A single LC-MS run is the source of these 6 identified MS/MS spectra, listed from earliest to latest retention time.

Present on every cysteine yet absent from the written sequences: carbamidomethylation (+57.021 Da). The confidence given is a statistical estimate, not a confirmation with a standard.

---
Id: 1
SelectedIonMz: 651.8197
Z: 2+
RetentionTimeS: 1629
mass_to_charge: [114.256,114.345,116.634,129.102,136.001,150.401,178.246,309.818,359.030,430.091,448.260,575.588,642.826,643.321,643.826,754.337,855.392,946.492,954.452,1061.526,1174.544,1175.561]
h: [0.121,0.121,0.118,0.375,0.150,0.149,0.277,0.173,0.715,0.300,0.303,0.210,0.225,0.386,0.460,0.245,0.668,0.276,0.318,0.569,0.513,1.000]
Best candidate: KGYVTGGSYQDK
Reliability: strong, 90%
Runners-up: none found
Chemical formula: C57H87N15O20
Intensity explained: 46%
Bonds covered: 4 of 11
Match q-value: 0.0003
Fragment annotation: [(855.39, "y8"), (1174.54, "y11"), (643.83, "p-NH3(2+) iso1"), (643.32, "p-NH3(2+)"), (129.10, "y1-H2O"), (954.45, "y9"), (448.26, "b4"), (754.34, "y7"), (642.83, "p-H2O(2+)")]

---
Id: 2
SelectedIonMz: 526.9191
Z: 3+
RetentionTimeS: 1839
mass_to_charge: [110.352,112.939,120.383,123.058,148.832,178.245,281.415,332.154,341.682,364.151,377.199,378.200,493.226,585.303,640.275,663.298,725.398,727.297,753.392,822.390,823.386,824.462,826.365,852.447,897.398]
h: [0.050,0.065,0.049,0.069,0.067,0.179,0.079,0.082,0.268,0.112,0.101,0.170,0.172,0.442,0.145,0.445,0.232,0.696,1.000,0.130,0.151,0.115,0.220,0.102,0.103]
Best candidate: LGREEPAVSM(ox)DSSGK
Reliability: strong, 90%
Runners-up: none found
Chemical formula: C63H107N19O26S
Intensity explained: 77%
Bonds covered: 6 of 14
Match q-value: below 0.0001
Organism: Caenorhabditis elegans
Fragment annotation: [(753.39, "b7"), (727.30, "y7"), (663.30, "y7-CH4SO"), (585.30, "b5"), (341.68, "b6(2+)"), (725.40, "a7"), (826.37, "y8"), (493.23, "y5"), (378.20, "y4"), (364.15, "y7(2+)"), (897.40, "y9"), (377.20, "b7(2+)"), (332.15, "y7-CH4SO(2+)")]

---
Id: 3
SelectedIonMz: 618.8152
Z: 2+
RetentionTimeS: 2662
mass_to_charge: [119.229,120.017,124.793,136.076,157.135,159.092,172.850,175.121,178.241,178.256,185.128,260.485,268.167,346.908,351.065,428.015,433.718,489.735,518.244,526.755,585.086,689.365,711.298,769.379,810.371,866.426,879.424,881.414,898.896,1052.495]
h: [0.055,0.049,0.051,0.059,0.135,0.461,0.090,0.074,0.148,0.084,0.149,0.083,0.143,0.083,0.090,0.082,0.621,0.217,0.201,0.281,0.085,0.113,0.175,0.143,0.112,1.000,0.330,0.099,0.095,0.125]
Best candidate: LAWPANHASNR
Reliability: strong, 90%
Runners-up: none found
Chemical formula: C54H81N19O15
Intensity explained: 59%
Bonds covered: 4 of 10
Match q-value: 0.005
Organism: Caenorhabditis elegans
Fragment annotation: [(866.43, "y8"), (433.72, "y8(2+)"), (159.09, "immonium W"), (526.76, "y9(2+)"), (518.24, "y9-NH3(2+)"), (185.13, "b2"), (769.38, "y7"), (157.14, "a2"), (1052.50, "y9"), (175.12, "y1")]

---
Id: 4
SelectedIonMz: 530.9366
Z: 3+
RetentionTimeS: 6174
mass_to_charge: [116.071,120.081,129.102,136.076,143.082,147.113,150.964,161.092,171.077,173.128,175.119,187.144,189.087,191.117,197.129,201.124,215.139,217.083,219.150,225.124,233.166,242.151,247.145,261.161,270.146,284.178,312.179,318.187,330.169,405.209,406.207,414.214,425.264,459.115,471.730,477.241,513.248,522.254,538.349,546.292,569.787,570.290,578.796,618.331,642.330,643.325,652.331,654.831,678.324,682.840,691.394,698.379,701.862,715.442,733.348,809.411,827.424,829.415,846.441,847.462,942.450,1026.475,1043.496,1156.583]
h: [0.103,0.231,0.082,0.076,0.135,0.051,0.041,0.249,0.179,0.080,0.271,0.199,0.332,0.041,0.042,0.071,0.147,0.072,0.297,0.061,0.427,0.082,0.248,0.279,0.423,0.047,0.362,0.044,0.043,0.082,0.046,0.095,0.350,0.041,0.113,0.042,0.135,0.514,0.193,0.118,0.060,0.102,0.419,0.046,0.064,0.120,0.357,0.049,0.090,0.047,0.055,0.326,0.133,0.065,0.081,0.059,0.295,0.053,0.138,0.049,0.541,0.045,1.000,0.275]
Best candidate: STVFLTDECILHR
Reliability: very strong, 99%
Runners-up: none found
Chemical formula: C69H111N19O22S
Intensity explained: 83%
Bonds covered: 11 of 12
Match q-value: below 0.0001
Organism: Caenorhabditis elegans
Fragment annotation: [(1043.50, "y8"), (942.45, "y7"), (522.25, "y8(2+)"), (233.17, "internal FL-CO"), (270.15, "b3-H2O"), (578.80, "y9(2+)"), (312.18, "y2"), (652.33, "y10(2+)"), (425.26, "y3"), (189.09, "b2"), (698.38, "y5"), (219.15, "internal VF-CO"), (827.42, "y6"), (261.16, "internal FL"), (1156.58, "y9"), (175.12, "y1"), (161.09, "a2"), (247.15, "internal VF"), (120.08, "immonium F"), (187.14, "internal LT-CO"), (538.35, "y4"), (171.08, "b2-H2O"), (215.14, "internal LT"), (513.25, "y8-H2O(2+)"), (701.86, "y11(2+)"), (643.33, "y10-H2O(2+)"), (471.73, "y7(2+)"), (414.21, "y6(2+)"), (405.21, "y6-H2O(2+)"), (173.13, "internal TV-CO"), (217.08, "internal TD"), (201.12, "internal TV"), (569.79, "y9-H2O(2+)"), (809.41, "y6-H2O"), (1026.48, "y8-NH3"), (330.17, "internal LTD"), (197.13, "internal LT-H2O")]

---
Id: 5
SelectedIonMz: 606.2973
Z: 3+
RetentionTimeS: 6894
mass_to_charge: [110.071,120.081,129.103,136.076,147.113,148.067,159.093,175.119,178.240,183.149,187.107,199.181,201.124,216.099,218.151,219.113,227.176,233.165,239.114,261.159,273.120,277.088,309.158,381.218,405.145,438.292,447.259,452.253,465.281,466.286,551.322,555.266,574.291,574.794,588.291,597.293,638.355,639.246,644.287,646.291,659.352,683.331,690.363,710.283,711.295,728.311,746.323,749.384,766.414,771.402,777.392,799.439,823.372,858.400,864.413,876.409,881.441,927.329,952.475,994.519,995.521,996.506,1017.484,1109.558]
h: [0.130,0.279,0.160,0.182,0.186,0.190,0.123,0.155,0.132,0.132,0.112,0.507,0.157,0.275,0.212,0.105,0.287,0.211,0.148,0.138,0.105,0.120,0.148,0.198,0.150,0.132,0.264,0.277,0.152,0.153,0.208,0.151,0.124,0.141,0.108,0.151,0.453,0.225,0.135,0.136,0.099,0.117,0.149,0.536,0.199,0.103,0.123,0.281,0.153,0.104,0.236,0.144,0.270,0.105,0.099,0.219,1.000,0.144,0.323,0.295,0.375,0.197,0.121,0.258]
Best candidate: M(ox)EQYAALIDQSVAYAK
Reliability: very strong, 99%
Runners-up: none found
Chemical formula: C80H125N19O27S
Intensity explained: 41%
Bonds covered: 13 of 15
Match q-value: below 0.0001
Organism: Caenorhabditis elegans
Fragment annotation: [(881.44, "y8"), (710.28, "b6"), (638.36, "y6"), (994.52, "y9"), (749.38, "y7-NH3"), (452.25, "y4"), (823.37, "b7"), (639.25, "b5"), (218.15, "y2"), (551.32, "y5"), (381.22, "y3"), (147.11, "y1"), (136.08, "immonium Y"), (129.10, "y1-H2O"), (201.12, "y2-NH3"), (766.41, "y7"), (405.15, "b3"), (646.29, "b6-CH4SO"), (277.09, "b2"), (864.41, "y8-NH3")]

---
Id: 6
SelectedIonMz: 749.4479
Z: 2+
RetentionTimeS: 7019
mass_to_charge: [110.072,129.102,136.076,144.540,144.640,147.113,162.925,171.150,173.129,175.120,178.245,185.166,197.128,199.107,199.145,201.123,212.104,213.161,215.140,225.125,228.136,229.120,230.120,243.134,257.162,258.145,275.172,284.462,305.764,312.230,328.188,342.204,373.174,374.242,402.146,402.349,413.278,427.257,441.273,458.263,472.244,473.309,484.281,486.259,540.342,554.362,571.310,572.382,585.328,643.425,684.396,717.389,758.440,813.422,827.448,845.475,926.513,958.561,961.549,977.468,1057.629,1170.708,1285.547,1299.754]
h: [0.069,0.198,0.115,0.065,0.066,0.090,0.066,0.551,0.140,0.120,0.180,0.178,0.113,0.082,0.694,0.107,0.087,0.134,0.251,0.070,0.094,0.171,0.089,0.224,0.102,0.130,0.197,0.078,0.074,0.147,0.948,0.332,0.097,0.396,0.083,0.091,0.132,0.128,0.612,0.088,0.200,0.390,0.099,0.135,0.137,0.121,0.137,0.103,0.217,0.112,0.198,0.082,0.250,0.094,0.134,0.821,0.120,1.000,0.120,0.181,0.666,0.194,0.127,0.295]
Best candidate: VVEIVLSDAVVVQK
Reliability: very strong, 99%
Runners-up: none found
Chemical formula: C68H120N16O21
Intensity explained: 73%
Bonds covered: 11 of 13
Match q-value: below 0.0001
Organism: Caenorhabditis elegans
Fragment annotation: [(958.56, "y9"), (328.19, "b3"), (845.48, "y8"), (199.15, "b2"), (1057.63, "y10"), (441.27, "b4"), (171.15, "a2"), (374.24, "y3"), (473.31, "y4"), (342.20, "internal VEI"), (1299.75, "y12"), (215.14, "internal EI-CO"), (758.44, "y7"), (243.13, "internal EI"), (129.10, "y1-H2O"), (275.17, "y2"), (1170.71, "y11"), (185.17, "internal IV-CO"), (229.12, "internal VE"), (173.13, "internal LS-CO"), (540.34, "b5"), (213.16, "internal IV"), (413.28, "a4"), (258.15, "y2-NH3"), (926.51, "b9"), (201.12, "internal LS"), (572.38, "y5"), (257.16, "y2-H2O"), (373.17, "internal SDAV"), (228.14, "internal VQ"), (147.11, "y1"), (225.13, "internal EI-H2O")]

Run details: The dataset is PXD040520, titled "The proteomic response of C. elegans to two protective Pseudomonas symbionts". The sample was sourced from Caenorhabditis elegans. The study asks how two protective Pseudomonas isolates from the natural C. elegans microbiota change the host proteome. Wild-type worms were raised on peptone-free medium plates with lawns of P. lurida MYb11, P. fluorescens MYb115 or the control E. coli OP50, and were harvested as young adults, with four biological replicates per diet. Experimental condition: material: whole body; genotype: wild type; treatment: Escherichia coli OP50 (control); time: 12 h post L4 (young adult); medium: peptone-free medium plates. The protease used was trypsin. Measured on Orbitrap Fusion Lumos (HCD).